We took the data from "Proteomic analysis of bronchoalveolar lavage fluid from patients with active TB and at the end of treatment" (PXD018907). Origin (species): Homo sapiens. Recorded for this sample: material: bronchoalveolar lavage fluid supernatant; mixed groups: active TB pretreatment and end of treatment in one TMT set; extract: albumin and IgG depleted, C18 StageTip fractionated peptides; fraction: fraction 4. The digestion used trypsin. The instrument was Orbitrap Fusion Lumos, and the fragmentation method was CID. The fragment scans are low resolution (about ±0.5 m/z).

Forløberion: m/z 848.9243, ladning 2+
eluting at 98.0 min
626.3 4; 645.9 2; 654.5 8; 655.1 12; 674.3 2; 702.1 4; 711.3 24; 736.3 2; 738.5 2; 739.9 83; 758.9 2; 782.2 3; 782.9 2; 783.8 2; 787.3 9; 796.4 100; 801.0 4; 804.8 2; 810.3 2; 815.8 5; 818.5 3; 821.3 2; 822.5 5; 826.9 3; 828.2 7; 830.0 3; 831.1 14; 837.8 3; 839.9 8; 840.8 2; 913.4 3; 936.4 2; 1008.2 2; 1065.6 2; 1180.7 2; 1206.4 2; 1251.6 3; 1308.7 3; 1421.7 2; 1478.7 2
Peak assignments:
b5 736.3
b7 +LS 936.4
b8 +E 1065.6
b10 +DA 1251.6
b11 +G 1308.7
b12 +L 1421.7
b13 +G 1478.7
a6 821.3
parent-H2O²⁺ 839.9
Best hit: [TMT6plex]-AGAFC[Carbamidomethyl]LSEDAGLGIS (90%)
Chemical formula: C70[13C]4H118N17[15N]O25S
Share of listed intensity explained: 8%
Backbone bonds with an ion: 7 of 14
Neutral mass: 1695.834 Da
Specificity: one end was not made by the enzyme
Order taken from the database: A1-C5, L6-S7, D9-A10, I14-S15